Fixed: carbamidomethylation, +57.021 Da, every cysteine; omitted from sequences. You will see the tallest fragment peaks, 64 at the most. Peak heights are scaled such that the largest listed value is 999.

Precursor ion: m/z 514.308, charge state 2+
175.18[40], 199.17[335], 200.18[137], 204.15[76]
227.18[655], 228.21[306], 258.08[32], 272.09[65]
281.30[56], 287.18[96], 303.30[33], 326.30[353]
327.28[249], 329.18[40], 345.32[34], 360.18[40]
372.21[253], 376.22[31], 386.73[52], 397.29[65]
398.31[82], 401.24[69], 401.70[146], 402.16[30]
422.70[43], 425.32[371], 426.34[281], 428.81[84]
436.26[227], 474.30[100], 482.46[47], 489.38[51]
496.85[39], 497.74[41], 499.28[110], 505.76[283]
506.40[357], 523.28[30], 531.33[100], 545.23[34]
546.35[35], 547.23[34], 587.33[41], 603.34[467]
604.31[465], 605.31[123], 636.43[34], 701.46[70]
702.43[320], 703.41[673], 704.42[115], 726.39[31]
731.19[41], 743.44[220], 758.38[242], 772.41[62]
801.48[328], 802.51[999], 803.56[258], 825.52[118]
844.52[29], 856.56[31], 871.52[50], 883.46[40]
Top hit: LLVVGDAGVGK
Est. probability: 99%
Modifications: none; Chemical formula: C46H82N12O14; Intensity explained: 31%; Bonds covered: 7 of 10; Protein: Attractin/MKLN-like beta-propeller domain-containing protein (AB1Y20_010419, A0AB34IQQ6); Taxon: Prymnesium parvum; Precursor neutral mass: 1026.601 Da; Order taken from the database: D6-A7, G10-K11
Fragment assignments:
ion	m/z
a2+	199.17
y2+	204.15
b2+	227.18
y3+	303.30
b3+	326.30
y4+	360.18
a4+	397.29
y9++	401.24
b4+	425.32
b5+	482.46
y6+	546.35
y7+	603.34
y8+	702.43
y9+	801.48

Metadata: Source organism: Prymnesium parvum. Recorded for this sample: strain: 12B1; material: lyophilized cell pellet; extract: tryptic peptides (urea/SDS lysate). Digest: trypsin. The mass spectrometer used was Orbitrap Fusion, with CID as the fragmentation method. MS2 resolution: low (0.5 m/z tolerance).